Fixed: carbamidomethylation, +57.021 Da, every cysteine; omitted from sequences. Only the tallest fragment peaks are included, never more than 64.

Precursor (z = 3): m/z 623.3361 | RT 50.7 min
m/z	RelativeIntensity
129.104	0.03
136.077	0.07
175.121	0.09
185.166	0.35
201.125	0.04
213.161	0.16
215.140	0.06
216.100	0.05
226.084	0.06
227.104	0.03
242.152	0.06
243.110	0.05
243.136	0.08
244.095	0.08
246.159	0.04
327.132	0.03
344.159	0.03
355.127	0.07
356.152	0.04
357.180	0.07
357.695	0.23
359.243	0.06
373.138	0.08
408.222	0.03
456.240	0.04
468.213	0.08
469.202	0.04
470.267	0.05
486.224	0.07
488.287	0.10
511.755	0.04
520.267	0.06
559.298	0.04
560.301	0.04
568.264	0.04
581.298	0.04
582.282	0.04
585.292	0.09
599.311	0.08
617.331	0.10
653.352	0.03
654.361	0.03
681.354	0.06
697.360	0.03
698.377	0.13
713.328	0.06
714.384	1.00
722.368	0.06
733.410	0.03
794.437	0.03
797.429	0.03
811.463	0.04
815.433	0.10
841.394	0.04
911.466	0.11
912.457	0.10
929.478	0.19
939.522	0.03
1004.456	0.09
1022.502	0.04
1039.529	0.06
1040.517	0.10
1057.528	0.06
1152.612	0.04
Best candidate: LVENELLQNTPEEIAR
Conf.: 99%
Alternative assignments: n/a
PTMs: none
Error: +9.5 ppm
Explained intensity: 81%
Cleavages seen: 12 of 15
Taxon: Homo sapiens
Peak annotations: y(1) = 175.121 | a(2) = 185.166 | b(2) = 213.161 | internal-EL-CO = 215.140 | internal-NT = 216.100 | internal-EN-H2O = 226.084 | internal-PE = 227.104 | internal-LQ = 242.152 | internal-QN = 243.110 | internal-EL = 243.136 | internal-EN = 244.095 | y(2) = 246.159 | internal-QNT = 344.159 | internal-ENE-H2O = 355.127 | internal-NEL = 357.180 | y(6)(2+) = 357.695 | y(3) = 359.243 | internal-ENE = 373.138 | y(7)(2+) = 408.222 | internal-NELL = 470.267 | internal-ENEL = 486.224 | y(4) = 488.287 | y(9)-H2O(2+) = 520.267 | b(5)-NH3 = 568.264 | b(5) = 585.292 | y(5) = 617.331 | b(6)-NH3 = 681.354 | y(6)-NH3 = 697.360 | b(6) = 698.377 | y(6) = 714.384 | b(7)-NH3 = 794.437 | y(7)-H2O = 797.429 | b(7) = 811.463 | y(7) = 815.433 | y(8)-H2O = 911.466 | y(8)-NH3 = 912.457 | y(8) = 929.478 | b(8) = 939.522 | y(9)-H2O = 1039.529 | y(9)-NH3 = 1040.517 | y(9) = 1057.528 | y(10)-H2O = 1152.612

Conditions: Organism: Homo sapiens. Fragmentation by HCD.